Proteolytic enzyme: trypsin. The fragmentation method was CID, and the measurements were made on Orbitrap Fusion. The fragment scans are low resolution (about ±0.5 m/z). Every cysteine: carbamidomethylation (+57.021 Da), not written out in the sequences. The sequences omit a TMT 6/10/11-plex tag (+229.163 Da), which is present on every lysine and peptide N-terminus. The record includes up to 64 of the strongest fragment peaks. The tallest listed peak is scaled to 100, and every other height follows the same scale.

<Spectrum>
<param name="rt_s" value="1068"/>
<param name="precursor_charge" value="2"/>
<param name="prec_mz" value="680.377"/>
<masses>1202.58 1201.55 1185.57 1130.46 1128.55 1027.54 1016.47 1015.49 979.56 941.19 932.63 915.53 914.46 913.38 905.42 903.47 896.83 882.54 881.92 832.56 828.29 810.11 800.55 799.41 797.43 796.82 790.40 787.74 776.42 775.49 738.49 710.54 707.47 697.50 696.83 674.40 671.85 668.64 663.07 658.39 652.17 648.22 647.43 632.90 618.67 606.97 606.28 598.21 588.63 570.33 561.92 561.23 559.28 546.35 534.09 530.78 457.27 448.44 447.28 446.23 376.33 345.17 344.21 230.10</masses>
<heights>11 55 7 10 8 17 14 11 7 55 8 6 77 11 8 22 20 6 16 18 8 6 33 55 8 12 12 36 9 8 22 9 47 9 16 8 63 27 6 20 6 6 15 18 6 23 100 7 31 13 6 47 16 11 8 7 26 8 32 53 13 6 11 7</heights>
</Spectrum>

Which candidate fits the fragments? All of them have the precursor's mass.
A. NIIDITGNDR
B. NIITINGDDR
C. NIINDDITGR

C fits best. Per candidate, the matched b and y ions number 8 for A, 9 for B and 13 for C.

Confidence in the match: 99%
Peak labels: b1 (344.21); y4 (446.23); b2 (457.27); y5 (561.23); b3 (570.33); y6-H2O (658.39); y7 (790.40); b5 (799.41); b5 isotope (800.55); y8 (903.47); b6 (914.46); b6 isotope (915.53); y9 (1016.47); b7 (1027.54); b8 (1128.55); b9 (1185.57)